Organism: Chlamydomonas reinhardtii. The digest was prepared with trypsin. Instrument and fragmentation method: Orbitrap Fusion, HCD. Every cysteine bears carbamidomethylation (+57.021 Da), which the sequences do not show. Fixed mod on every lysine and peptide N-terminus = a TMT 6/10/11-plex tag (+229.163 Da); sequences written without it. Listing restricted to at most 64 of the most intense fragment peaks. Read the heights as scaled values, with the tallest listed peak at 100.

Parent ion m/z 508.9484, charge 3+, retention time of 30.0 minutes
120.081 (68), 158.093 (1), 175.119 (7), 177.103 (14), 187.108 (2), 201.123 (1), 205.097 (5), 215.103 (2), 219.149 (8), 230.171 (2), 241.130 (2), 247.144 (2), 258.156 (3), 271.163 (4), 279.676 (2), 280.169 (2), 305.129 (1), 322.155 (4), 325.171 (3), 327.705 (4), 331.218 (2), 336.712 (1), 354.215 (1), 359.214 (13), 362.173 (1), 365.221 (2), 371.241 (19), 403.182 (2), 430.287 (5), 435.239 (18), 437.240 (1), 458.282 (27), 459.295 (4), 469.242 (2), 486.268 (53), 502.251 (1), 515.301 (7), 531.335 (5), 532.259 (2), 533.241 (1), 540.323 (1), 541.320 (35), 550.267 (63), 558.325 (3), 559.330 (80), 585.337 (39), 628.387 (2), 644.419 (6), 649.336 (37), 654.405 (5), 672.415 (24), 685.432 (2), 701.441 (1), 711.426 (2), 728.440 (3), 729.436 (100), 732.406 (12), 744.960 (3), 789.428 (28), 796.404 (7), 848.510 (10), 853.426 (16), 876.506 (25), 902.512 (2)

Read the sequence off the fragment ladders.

Taking the precursor at m/z 508.9484 with its charge of 3+, we get a neutral mass of 1523.823 Da.

Stepping through the y ions from the C-terminus, beginning from water plus a proton (19.018):
y1 175.119: +156.101 = R
y2 322.155: +147.036 = M(+15.99)
y3 435.239: +113.084 = L/I
y4 550.267: +115.028 = D
y5 649.336: +99.069 = V
y6 796.404: +147.068 = F
y7 853.426: +57.022 = G
Last y -> MH+ (whole peptide): 671.40 = a stretch of undetermined residues

Start at 1.007 (a proton) and follow the b series from the N-terminus:
b1 359.214: +358.207 = E with the terminal +229.16
b2 458.282: +99.068 = V
b3 559.330: +101.048 = T
b4 672.415: +113.085 = L/I
b5 729.436: +57.021 = G
b6 876.506: +147.070 = F

The match is EVTLGFVDLM(+15.99)R (calculated mass 1523.822 Da). Note that the steps do not separate L from I.

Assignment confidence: near certain
Assignments: 175.119 y1; 322.155 y2; 435.239 y3; 550.267 y4; 649.336 y5; 325.171 y5++; 796.404 y6; 853.426 y7; 359.214 b1; 458.282 b2; 559.330 b3; 672.415 b4; 729.436 b5; 876.506 b6; 158.093 y1-NH3; 258.156 y2-CH4SO; 305.129 y2-NH3; 371.241 y3-CH4SO; 486.268 y4-CH4SO; 532.259 y4-H2O; 533.241 y4-NH3; 585.337 y5-CH4SO; 732.406 y6-CH4SO; 789.428 y7-CH4SO; 902.512 y8-CH4SO; 541.320 b3-H2O; 654.405 b4-H2O; 711.426 b5-H2O; 331.218 a1; 430.287 a2; 531.335 a3; 644.419 a4; 701.441 a5; 848.510 a6; 177.103 int. GF-CO; 187.108 int. VD-CO; 201.123 int. VT; 205.097 int. GF; 215.103 int. VD; 219.149 int. FV-CO; 247.144 int. FV; 362.173 int. FVD; 120.081 Imm-F; 230.171 intact tag